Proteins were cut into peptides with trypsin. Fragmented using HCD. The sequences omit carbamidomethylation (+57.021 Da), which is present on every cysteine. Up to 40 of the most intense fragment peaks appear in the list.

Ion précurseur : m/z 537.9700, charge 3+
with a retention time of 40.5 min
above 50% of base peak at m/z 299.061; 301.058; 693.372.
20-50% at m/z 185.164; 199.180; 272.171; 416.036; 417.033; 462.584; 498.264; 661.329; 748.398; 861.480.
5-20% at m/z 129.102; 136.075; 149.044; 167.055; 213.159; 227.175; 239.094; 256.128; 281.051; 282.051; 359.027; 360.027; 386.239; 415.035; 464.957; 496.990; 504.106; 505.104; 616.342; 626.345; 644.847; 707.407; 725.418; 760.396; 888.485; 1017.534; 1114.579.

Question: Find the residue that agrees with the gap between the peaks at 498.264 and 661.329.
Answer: Gap: 163.065 | Match: tyrosine (Y) | Residue mass: 163.063

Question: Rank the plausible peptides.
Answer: {"LLPGTIEKVYPEPR": 0.90}

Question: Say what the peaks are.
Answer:
* 136.075 = imm Y
* 199.180 = a2+
* 227.175 = b2+
* 256.128 = internal-PGT
* 272.171 = y2+
* 462.584 = y12+++
* 498.264 = y4+
* 616.342 = y10++
* 626.345 = internal-PGTIEK
* 644.847 = y11++
* 661.329 = y5+
* 693.372 = y12++
* 760.396 = y6+
* 888.485 = y7+
* 1017.534 = y8+